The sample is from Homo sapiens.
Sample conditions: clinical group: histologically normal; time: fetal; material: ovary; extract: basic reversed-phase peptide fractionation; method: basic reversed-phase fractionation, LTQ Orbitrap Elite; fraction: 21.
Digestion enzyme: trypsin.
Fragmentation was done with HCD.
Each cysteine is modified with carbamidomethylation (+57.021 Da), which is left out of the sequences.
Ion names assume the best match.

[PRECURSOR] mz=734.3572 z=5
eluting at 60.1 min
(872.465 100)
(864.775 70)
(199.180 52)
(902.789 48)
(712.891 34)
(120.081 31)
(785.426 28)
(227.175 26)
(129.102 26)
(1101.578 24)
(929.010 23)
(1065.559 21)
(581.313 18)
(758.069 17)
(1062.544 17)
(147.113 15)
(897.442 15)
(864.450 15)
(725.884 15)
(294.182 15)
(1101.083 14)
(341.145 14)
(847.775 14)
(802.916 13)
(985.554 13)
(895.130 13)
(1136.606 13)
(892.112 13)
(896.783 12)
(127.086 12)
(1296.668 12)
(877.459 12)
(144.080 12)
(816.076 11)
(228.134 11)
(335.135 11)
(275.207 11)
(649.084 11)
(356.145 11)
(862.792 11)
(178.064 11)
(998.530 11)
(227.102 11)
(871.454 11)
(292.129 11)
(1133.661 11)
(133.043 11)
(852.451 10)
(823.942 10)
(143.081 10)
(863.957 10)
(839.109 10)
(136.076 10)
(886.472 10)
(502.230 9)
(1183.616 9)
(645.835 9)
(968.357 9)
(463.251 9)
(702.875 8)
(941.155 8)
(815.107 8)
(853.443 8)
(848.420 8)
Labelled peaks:
y1: 147.113
y5: 463.251
y11^2: 581.313
y12^2: 645.835
y15^2: 823.942
y16^2: 872.465
y17^2: 929.010
y18^2: 985.554
y19^2: 1065.559
y20^2: 1101.083
y21^2: 1136.606
y21^3: 758.069
y23^3: 839.109
y24^3: 862.792
y25^3: 886.472
y1-H2O: 129.102
y16-NH3^2: 863.957
immonium F: 120.081
immonium C(cam): 133.043
y20^2+i: 1101.578
Top candidate: [Carbamyl]-AAFTECCQAADKAACLLPKLDELRDEGKASSAK (65%); or AAFTECCQAADK[Carbamyl]AACLLPKLDELRDEGKASSAK (25%)
The doubt is over which residue is modified.
Organism: Homo sapiens